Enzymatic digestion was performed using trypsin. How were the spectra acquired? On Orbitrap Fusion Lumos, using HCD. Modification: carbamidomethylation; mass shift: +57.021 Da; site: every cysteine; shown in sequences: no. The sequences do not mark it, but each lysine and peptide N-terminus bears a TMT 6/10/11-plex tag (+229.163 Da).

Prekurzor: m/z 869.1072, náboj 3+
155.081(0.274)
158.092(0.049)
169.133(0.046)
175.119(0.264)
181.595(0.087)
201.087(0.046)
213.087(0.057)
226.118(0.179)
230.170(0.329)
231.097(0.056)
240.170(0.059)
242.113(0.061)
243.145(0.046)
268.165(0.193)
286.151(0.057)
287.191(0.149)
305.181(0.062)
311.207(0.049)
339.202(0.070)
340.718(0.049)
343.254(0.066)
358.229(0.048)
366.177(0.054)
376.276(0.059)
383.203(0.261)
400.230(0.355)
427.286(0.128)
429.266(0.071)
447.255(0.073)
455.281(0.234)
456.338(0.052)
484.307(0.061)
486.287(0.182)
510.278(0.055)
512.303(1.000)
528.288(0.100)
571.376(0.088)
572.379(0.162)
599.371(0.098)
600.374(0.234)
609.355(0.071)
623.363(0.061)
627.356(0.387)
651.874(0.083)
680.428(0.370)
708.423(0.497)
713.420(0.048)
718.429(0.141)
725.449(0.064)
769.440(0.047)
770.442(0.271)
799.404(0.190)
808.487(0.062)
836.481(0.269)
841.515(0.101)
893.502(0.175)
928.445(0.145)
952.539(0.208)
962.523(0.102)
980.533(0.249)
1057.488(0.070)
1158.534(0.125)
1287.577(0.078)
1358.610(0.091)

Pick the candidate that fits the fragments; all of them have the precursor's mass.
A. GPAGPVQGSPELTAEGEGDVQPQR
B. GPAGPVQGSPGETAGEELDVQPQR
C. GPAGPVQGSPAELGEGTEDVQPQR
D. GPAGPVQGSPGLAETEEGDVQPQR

D, i.e. GPAGPVQGSPGLAETEEGDVQPQR.

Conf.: secure
Assignments:
ion	m/z
y1	175.12
y3	400.23
y4	528.29
y5	627.36
y7	799.40
y8	928.45
y9	1057.49
y10	1158.53
y11	1287.58
y12	1358.61
b1	287.19
b3	455.28
b4	512.30
b5	609.36
b6	708.42
b7	836.48
b8	893.50
b9	980.53
y1-17	158.09
y2-17	286.15
y3-17	383.20
y4-18	510.28
b9-18	962.52
a3	427.29
a4	484.31
a6	680.43
a7	808.49
a9	952.54
int. GP	155.08
int. AE	201.09
int. ET-18	213.09
int. QP	226.12
int. ET	231.10
int. GSP	242.11
int. PGL	268.17
int. PGLA	339.20
tag ion	230.17